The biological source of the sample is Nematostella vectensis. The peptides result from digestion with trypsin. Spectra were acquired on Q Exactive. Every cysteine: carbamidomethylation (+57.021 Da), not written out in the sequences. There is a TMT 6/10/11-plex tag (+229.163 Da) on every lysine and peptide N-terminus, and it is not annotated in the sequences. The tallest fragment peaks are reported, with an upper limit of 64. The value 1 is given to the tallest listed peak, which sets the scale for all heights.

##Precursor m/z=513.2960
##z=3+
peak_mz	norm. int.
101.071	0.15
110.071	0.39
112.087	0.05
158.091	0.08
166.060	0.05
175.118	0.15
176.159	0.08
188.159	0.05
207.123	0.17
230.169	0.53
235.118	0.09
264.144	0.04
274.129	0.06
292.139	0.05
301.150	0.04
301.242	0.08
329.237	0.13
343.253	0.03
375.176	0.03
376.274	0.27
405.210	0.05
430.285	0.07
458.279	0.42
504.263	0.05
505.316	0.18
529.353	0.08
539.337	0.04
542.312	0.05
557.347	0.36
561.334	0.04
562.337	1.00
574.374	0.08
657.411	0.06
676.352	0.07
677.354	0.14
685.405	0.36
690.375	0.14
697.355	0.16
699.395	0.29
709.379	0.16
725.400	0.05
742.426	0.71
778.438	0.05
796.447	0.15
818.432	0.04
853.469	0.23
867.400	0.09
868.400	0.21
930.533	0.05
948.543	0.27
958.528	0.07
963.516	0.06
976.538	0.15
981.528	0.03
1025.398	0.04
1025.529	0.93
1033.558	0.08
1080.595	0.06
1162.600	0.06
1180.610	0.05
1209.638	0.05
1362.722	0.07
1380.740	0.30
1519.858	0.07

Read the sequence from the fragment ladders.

The precursor's neutral mass is 1536.866 Da, given m/z 513.2960 and charge 3+.

Series: y; read from: C-terminus; start: water plus a proton (19.018):
y1 376.274: +357.256 = K(+229.16)
y2 505.316: +129.042 = E
y3 562.337: +57.021 = G
y4 699.395: +137.058 = H
y5 796.447: +97.052 = P
y6 853.469: +57.022 = G
y7 981.528: +128.059 = Q
y8 1080.595: +99.067 = V
y9 1209.638: +129.043 = E
From the last y ion to the whole peptide (MH+): 328.24 = V with the terminal +229.16

Reading from the N-terminal end, the b series starts at a proton (1.007):
b1 329.237: +328.230 = V with the terminal +229.16
b2 458.279: +129.042 = E
b3 557.347: +99.068 = V
b4 685.405: +128.058 = Q
b5 742.426: +57.021 = G
b7 976.538: +234.112 = perhaps A + Y, or F + S, or H + P (order unknown)
b8 1033.558: +57.020 = G
b9 1162.600: +129.042 = E
From the end of the b ladder to the whole peptide (MH+, less water): 357.26 = K(+229.16)

Peptide matched to the spectrum: VEVQGPHGEK, computed mass 1536.867 Da.

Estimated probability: 0.99
Ion assignments: Q immonium at 101.071, H immonium at 110.071, int. PH-CO at 207.123, tag ion at 230.169, int. PH at 235.118, int. GPH at 292.139, a1+ at 301.242, b1+ at 329.237, y1+ at 376.274, a2+ at 430.285, b2+ at 458.279, y2+ at 505.316, a3+ at 529.353, b3-H2O+ at 539.337, b3+ at 557.347, y3+ at 562.337, a4+ at 657.411, b4+ at 685.405, y4+ at 699.395, b5-NH3+ at 725.400, b5+ at 742.426, y5-H2O+ at 778.438, y5+ at 796.447, y6+ at 853.469, a7+ at 948.543, b7-H2O+ at 958.528, y7-H2O+ at 963.516, b7+ at 976.538, y7+ at 981.528, b8+ at 1033.558, y8+ at 1080.595, b9+ at 1162.600, y9+ at 1209.638